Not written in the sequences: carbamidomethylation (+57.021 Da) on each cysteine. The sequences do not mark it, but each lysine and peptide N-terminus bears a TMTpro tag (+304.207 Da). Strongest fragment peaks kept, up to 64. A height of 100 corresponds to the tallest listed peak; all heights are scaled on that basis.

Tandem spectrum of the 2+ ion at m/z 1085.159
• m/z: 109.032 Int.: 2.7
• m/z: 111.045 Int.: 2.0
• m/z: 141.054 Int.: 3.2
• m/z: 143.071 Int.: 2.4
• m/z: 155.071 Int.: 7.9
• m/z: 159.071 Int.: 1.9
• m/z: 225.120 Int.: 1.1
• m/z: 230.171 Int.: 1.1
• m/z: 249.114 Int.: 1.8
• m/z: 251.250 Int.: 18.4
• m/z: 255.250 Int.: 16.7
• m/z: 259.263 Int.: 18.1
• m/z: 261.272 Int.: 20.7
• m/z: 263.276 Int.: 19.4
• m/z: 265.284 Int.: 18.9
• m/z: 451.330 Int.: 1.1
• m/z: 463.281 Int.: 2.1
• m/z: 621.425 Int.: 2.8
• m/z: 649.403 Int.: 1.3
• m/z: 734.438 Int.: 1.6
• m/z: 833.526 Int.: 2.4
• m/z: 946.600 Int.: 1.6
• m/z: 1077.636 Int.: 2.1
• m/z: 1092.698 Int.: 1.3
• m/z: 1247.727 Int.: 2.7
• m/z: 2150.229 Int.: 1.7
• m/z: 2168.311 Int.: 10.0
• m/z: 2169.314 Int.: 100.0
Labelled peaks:
* 2169.314 = precursor
* 621.425 = y_3
* 1247.727 = b_10
* 463.281 = b_2
* 1077.636 = b_8
* 734.438 = b_5
* 946.600 = b_7
* 1092.698 = y_8
Call: SALASVIMGLSTILGK (strong)
Modified residues: only the fixed ones
Elemental formula: C85[13C]14H175N19[15N]4O27S
Calculated monoisotopic mass: 2168.3100 Da
Share of listed intensity explained: 43%
Bonds covered: 6 of 15
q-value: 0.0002
Taxon: Cricetulus griseus
Observed mass: 2168.303 Da

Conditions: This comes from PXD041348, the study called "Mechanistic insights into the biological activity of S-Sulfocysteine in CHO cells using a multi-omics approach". Organism of origin: Cricetulus griseus. Sample details: run type: fraction series; strain: CHO-K1 GS; material: cells; extract: tryptic peptides, high pH reversed-phase fraction; fraction: fraction 4. The enzyme used for digestion was trypsin. The peptides were measured on timsTOF Pro.